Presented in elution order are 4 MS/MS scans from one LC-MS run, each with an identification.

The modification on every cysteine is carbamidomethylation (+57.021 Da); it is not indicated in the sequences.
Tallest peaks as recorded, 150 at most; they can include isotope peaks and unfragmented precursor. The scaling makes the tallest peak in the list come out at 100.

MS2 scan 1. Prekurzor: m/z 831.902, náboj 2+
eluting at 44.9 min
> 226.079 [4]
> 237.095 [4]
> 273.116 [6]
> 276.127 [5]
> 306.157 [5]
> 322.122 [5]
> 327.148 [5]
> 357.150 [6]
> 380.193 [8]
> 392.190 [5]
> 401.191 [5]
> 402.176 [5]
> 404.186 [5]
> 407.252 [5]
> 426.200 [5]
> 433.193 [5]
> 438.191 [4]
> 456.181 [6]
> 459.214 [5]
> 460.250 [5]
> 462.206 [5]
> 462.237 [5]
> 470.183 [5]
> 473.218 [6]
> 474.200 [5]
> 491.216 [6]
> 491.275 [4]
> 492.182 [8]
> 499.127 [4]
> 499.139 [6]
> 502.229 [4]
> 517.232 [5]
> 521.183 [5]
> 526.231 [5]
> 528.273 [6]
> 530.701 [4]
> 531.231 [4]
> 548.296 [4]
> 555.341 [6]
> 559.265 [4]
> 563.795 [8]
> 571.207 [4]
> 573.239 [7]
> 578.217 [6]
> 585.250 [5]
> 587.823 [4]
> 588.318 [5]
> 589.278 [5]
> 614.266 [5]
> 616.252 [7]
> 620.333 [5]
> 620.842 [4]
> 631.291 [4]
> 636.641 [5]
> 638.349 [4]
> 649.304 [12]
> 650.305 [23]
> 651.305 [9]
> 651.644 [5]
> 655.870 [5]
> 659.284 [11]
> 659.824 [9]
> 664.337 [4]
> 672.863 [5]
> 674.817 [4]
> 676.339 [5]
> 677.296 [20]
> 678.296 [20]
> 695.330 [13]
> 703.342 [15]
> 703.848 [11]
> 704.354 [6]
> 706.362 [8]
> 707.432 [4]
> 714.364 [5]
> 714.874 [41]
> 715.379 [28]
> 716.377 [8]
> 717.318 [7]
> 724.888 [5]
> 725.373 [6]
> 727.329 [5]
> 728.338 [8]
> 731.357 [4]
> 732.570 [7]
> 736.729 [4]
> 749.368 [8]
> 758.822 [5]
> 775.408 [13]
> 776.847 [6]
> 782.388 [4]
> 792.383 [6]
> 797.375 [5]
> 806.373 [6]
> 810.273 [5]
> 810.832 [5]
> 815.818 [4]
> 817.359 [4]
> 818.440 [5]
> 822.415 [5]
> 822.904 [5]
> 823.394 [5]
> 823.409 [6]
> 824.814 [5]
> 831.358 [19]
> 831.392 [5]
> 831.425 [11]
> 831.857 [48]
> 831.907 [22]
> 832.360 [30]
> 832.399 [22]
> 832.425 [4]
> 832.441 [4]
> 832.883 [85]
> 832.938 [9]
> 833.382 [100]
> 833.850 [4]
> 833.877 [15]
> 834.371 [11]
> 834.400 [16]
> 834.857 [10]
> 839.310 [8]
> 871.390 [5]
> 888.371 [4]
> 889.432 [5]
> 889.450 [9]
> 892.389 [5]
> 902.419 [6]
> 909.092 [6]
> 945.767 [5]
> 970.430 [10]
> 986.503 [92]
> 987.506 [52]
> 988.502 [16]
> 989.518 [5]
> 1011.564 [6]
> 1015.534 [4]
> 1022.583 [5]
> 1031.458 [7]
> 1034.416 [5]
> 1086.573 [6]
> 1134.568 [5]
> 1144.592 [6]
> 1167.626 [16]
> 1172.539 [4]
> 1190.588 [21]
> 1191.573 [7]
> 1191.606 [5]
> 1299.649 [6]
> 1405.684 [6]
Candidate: AWSQGFPGGVDVSEVK
Conf.: 0.90
Annotated peaks: 986.503 y10; 987.506 y10 iso1; 1190.588 y12; 677.296 b6; 988.502 y10 iso2; 703.342 y14^2+; 775.408 y7; 649.304 a6; 703.848 y14^2+ iso1; 659.284 b6-18; 970.430 b10-17; 659.824 y13^2+; 889.450 y9; 456.181 b4-17; 704.354 y14^2+ iso2; 1405.684 y14; 273.116 int. SQG; 676.339 y6

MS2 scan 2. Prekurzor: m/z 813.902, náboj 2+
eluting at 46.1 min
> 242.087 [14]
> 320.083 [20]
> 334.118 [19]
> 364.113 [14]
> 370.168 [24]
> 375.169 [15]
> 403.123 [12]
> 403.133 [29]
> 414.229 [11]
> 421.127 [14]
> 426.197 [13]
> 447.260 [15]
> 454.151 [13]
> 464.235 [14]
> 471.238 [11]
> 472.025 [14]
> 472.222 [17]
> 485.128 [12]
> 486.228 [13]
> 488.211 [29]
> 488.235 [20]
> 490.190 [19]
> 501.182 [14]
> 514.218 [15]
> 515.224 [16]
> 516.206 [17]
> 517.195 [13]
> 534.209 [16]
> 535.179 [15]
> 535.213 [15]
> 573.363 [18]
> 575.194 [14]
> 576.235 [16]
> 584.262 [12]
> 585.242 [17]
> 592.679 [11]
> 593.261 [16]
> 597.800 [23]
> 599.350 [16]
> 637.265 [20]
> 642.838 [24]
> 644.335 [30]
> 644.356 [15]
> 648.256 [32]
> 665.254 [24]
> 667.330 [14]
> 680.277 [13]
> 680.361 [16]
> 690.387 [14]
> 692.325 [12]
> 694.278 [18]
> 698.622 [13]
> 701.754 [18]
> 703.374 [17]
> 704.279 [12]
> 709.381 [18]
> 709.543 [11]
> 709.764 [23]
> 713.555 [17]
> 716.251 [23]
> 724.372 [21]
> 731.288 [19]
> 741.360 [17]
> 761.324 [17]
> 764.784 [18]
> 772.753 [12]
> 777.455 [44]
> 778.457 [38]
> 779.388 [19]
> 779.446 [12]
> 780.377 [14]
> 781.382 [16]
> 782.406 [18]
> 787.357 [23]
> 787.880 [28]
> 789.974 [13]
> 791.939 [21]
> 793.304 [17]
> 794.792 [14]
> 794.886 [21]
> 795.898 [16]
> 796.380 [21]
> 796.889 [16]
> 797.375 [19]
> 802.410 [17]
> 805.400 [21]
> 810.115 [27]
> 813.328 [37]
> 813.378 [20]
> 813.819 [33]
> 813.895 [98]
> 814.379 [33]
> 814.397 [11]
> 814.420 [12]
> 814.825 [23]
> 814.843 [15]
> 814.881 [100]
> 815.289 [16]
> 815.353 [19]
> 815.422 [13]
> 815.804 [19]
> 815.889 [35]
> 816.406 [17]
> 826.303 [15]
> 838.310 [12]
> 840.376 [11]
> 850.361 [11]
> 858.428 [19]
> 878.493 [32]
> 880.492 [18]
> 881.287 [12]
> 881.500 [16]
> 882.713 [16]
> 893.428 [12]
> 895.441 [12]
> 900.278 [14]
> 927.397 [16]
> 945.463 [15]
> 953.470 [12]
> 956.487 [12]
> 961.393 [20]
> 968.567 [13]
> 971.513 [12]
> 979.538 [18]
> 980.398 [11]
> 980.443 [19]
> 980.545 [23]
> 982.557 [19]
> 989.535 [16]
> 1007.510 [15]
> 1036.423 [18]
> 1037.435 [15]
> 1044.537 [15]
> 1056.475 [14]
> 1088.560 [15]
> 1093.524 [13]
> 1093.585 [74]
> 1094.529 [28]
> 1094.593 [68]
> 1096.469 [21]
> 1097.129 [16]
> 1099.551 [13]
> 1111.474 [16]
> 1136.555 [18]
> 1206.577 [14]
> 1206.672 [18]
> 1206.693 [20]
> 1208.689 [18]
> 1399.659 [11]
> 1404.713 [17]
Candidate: GM(+15.99)DTINTTFGTAIIR
Conf.: 0.90
Annotated peaks: 813.895 precursor^2+; 1093.585 y10; 1094.593 y10 iso1; 777.455 y7; 778.457 y7 iso1; 648.256 b6; 878.493 y8; 403.133 b4-18; 805.400 precursor-17^2+; 320.083 b3; 1206.693 y11; 731.288 b7-18; 573.363 y5; 979.538 y9; 1036.423 b10-18; 516.206 b5-18; 1404.713 y13-18; 703.374 y13-17^2+; 534.209 b5; 1037.435 b10-18 iso1; 421.127 b4; 584.262 b6-64; 980.398 b9-17; 814.397 precursor^2+ iso1; 850.361 b8

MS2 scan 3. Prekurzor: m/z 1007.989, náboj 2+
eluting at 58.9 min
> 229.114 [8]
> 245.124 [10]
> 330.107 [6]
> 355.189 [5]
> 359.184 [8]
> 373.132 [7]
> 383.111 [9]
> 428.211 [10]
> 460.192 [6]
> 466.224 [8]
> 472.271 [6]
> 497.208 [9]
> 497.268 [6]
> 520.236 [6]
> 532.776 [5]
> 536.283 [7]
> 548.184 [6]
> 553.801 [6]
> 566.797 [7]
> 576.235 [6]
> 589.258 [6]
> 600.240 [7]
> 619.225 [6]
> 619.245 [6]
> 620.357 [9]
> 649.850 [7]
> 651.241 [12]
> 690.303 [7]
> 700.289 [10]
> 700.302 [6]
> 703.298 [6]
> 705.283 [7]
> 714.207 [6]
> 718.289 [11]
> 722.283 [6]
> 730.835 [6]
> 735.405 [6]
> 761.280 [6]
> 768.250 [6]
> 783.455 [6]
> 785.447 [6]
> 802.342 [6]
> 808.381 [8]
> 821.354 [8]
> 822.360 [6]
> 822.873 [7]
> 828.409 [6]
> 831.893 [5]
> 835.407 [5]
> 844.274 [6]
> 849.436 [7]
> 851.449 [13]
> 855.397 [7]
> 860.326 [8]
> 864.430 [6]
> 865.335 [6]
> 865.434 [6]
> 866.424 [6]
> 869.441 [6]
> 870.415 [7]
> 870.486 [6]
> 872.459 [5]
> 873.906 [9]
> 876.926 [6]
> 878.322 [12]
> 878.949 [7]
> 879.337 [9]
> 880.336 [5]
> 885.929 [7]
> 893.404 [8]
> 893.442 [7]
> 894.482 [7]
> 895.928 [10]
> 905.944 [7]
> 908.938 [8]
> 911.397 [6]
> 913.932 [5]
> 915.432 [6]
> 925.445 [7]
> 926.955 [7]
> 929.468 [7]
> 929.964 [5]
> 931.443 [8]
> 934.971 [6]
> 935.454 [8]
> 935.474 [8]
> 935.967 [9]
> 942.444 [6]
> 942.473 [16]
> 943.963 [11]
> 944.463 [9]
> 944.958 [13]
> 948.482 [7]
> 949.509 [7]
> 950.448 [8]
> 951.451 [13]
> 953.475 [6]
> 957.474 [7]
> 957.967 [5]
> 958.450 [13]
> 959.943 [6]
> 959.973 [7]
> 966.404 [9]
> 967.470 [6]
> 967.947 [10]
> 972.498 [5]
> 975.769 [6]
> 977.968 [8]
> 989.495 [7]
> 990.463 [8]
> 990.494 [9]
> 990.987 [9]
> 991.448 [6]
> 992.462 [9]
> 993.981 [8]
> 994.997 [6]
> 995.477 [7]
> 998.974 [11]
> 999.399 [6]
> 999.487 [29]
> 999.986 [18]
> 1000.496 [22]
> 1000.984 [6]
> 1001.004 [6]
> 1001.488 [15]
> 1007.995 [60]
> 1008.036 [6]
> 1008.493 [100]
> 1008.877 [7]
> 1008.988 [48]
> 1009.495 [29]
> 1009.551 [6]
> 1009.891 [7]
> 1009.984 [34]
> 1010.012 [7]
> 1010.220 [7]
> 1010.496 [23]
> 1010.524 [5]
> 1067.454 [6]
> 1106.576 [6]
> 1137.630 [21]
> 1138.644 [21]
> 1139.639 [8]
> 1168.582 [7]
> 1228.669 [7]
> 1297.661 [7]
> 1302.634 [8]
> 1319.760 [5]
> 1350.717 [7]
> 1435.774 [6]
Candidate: EMQDTLCPGLSPLTLDPK
Conf.: 0.90
Annotated peaks: 999.487 precursor-17^2+; 1000.496 precursor-17^2+ iso2; 1137.630 y11; 999.986 precursor-17^2+ iso1; 878.322 b7; 718.289 b6; 998.974 precursor-18^2+; 860.326 b7-18; 935.474 y17-17^2+ iso1; 359.184 y3; 690.303 a6; 1297.661 y12; 783.455 y7; 934.971 y17-17^2+; 1001.004 precursor-17^2+ iso3; 700.302 b6-18; 870.486 y8; 472.271 y4; 869.441 y16-17^2+

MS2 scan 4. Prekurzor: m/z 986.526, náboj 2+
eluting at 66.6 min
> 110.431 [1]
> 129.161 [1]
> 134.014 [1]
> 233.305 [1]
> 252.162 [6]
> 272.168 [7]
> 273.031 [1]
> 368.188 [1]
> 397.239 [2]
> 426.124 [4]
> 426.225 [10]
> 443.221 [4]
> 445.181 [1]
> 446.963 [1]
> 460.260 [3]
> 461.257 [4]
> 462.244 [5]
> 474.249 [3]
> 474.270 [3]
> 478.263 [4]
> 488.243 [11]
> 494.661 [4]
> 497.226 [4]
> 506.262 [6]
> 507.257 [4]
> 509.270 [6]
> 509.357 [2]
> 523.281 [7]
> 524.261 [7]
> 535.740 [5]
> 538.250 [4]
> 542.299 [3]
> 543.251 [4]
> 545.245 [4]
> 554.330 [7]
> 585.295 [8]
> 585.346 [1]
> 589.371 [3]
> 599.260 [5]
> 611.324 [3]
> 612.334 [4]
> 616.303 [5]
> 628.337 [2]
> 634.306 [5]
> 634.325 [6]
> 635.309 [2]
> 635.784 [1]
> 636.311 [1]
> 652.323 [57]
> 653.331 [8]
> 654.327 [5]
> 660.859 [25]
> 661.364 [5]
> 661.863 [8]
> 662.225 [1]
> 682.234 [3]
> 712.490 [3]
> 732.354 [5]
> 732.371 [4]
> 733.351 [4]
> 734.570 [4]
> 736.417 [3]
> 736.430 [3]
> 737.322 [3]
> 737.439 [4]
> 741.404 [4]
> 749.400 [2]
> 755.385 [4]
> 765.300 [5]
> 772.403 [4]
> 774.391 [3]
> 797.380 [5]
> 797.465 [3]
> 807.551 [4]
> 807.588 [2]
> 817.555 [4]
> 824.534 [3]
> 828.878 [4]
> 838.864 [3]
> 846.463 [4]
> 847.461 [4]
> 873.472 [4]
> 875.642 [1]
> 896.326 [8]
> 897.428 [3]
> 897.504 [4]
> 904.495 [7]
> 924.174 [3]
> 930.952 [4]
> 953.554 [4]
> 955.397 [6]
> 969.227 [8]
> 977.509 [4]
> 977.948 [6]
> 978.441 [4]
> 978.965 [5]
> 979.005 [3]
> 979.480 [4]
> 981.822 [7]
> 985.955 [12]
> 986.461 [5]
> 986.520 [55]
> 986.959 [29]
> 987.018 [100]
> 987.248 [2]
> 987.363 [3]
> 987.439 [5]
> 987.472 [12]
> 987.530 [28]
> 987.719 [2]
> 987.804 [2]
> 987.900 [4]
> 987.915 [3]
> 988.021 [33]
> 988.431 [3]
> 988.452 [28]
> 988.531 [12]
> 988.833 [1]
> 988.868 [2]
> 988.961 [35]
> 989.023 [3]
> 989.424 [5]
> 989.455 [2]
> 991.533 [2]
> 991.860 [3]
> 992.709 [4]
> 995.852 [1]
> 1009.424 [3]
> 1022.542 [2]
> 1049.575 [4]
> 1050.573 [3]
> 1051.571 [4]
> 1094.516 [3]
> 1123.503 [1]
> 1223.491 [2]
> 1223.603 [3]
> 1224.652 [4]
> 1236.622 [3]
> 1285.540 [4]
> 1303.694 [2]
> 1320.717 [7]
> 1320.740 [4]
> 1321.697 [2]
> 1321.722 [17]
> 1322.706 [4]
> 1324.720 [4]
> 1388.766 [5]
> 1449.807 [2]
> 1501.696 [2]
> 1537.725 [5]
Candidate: EPPSLQPPPALLFPTDPR
Conf.: 0.90
Annotated peaks: 987.018 precursor^2+ iso1; 652.323 b6; 986.520 precursor^2+; 660.859 y12^2+; 488.243 y4; 585.295 y5; 653.331 b6 iso1; 523.281 int. PPSLQ; 524.261 b5; 272.168 y2; 506.262 b5-18; 634.325 b6-18; 732.354 b7-17; 661.364 y12^2+ iso1; 977.509 precursor-18^2+; 733.351 b7-17 iso1; 873.472 y16^2+; 732.371 y6; 1320.740 y12; 612.334 y11^2+; 1303.694 y12-17

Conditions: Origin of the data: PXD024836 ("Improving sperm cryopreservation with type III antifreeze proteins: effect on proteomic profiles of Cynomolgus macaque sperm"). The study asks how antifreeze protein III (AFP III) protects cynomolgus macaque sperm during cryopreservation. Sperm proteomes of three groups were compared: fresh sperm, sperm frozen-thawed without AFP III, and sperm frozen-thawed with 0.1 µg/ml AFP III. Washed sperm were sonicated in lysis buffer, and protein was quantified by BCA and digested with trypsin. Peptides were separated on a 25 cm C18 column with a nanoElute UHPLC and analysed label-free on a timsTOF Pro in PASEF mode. Conditions of this sample: organism: Macaca fascicularis; material: sperm. Digestion enzyme: trypsin. The experiment used timsTOF Pro as its mass spectrometer.